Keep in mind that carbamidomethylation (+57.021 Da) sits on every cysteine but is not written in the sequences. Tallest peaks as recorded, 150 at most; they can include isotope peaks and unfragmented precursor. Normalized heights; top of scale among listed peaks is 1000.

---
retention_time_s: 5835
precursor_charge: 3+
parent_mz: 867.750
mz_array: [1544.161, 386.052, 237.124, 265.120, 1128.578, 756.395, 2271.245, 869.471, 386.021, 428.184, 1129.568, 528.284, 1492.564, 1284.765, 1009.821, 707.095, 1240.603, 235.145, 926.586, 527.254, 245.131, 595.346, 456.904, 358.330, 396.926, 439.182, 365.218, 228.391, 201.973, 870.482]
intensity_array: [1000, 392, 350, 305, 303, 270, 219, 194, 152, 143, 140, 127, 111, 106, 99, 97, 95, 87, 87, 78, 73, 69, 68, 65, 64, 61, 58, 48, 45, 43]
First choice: TYYVGFDASGGGAVQGAMILDYFAK, 90%
PTMs: none | Molecular formula: C120H173N27O36S | Monoisotopic mass: 2600.2257 Da | Intensity explained: 38% | Cleavages seen: 8 of 24 | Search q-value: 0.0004 | Residues whose order the peaks leave open: T1-Y2, G5-Q15, G16-M18, L20-D21, F23-K25
Assignments: {"237.124": "a2", "265.120": "b2", "365.218": "y3", "428.184": "b3", "527.254": "b4", "528.284": "y4", "756.395": "y6", "869.471": "y7", "870.482": "y7+i", "1128.578": "y10"}

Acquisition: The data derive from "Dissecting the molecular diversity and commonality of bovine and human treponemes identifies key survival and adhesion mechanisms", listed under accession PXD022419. Recorded for this sample: organism: Treponema phagedenis; material: cell pellet. Proteins were proteolysed with trypsin. The peptides were measured on Q Exactive.